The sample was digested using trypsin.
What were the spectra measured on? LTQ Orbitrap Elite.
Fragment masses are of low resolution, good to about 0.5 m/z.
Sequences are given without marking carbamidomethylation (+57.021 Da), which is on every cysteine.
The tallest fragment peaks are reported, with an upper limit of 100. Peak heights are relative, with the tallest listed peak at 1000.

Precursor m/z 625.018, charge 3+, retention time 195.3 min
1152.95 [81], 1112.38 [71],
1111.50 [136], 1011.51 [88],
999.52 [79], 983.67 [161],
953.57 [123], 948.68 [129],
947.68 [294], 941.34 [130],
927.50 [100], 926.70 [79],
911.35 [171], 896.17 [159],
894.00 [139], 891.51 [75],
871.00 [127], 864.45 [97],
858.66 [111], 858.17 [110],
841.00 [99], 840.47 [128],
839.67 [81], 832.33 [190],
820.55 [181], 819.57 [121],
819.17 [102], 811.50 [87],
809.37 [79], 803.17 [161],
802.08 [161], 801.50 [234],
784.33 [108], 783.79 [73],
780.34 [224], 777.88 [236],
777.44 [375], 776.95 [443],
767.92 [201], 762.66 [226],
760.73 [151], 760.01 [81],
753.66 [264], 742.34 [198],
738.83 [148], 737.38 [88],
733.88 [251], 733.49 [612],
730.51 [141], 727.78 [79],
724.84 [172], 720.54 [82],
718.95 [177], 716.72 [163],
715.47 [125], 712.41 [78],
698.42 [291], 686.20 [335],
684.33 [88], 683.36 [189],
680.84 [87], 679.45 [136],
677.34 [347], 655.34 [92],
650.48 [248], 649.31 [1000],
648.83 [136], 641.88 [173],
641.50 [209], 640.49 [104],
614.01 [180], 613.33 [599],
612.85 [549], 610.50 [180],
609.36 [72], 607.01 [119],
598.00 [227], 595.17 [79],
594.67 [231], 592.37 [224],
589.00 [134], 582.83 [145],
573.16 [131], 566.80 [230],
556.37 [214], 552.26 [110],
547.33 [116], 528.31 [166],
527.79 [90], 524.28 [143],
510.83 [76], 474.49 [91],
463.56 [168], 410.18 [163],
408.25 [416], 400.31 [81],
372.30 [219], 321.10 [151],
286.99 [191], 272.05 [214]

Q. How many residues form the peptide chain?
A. Residue count: 22.

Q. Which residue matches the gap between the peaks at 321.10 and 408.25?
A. Observed difference: 87.15. Matching residue: serine (S). Residue mass: 87.03.

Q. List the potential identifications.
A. SAIGAGLGSLVGAGIGALSSSK [0.99]

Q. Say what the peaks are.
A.
272.05 b3
321.10 y3
400.31 b5
408.25 y4
474.49 y11(2+)
527.79 b13(2+)
556.37 b14(2+)
592.37 y6
609.36 b8-18
613.33 b15(2+)
641.50 b16(2+)
649.31 y7
650.48 y7 iso1
677.34 b17(2+)
733.49 b18(2+)
737.38 y17(2+)
762.66 y8
776.95 b19(2+)
801.50 y19(2+) or y9-18
809.37 b10-18
819.57 y9
820.55 b20(2+)
858.17 y20(2+)
926.70 b11
947.68 y11
948.68 y11 iso1
983.67 b12
1111.50 b14
1112.38 b14 iso1

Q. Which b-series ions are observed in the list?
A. b3, b5, b11, b12, b13, b14, b15, b16, b17, b18, b19 and b20.

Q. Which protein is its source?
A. Probable lipoprotein YiaD (yiaD, P37665), residues 35 to 56.

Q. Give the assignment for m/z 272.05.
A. It is b3 at m/z 272.05: the first 3 residues (SAI), charge 1+.